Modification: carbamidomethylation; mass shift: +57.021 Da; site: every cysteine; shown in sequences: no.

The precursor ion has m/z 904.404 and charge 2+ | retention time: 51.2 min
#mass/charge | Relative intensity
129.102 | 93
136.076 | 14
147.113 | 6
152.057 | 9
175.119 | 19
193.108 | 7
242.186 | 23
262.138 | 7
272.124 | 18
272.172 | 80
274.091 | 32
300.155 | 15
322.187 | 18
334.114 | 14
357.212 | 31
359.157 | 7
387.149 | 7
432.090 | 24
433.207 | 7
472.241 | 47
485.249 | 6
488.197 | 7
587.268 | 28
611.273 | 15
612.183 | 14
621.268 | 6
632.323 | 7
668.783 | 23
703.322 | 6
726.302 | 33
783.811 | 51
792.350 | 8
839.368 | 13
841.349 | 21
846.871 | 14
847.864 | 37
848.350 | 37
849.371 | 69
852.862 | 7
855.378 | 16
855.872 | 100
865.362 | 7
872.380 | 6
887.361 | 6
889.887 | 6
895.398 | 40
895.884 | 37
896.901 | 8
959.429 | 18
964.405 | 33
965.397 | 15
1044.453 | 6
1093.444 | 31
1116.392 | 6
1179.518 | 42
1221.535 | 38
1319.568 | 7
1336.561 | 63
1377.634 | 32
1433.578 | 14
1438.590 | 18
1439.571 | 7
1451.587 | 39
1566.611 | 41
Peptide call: IKDN[Deamidated]DKEDGCFYFR - 99%
PTMs: deamidation on N4
Share of listed intensity explained: 52%
Bond coverage: 13 of 13
Protein: Structural maintenance of chromosomes flexible hinge domain-containing protein 1 (SMCHD1, A6NHR9)
Protein positions: 1436-1449
Observed mass: 1806.793 Da
Peak identities: 136.076 (imm Y), 175.119 (y1), 242.186 (b2), 322.187 (y2), 357.212 (b3), 359.157 (internal KDN[Deamidated]), 472.241 (b4), 485.249 (y3), 488.197 (internal N[Deamidated]DKE), 587.268 (b5), 611.273 (y9(2+)), 632.323 (y4), 668.783 (y10(2+)), 726.302 (y11(2+)), 783.811 (y12(2+)), 792.350 (y5), 847.864 (y13(2+)), 849.371 (y6), 895.398 (precursor-H2O(2+)), 895.884 (precursor-NH3(2+)), 959.429 (b8), 964.405 (y7), 1093.444 (y8), 1221.535 (y9), 1336.561 (y10), 1433.578 (y11-H2O), 1451.587 (y11), 1566.611 (y12)

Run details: This one is from Homo sapiens. The sample: material: peripheral blood mononuclear cell nuclear extract; treatment: none (nuclear proteome); extract: nuclear extract, FASP digest; method: label-free, SAX fractionation; fraction: SAX pH 3. Cleavage enzyme: trypsin. MS2 fragmentation method: HCD.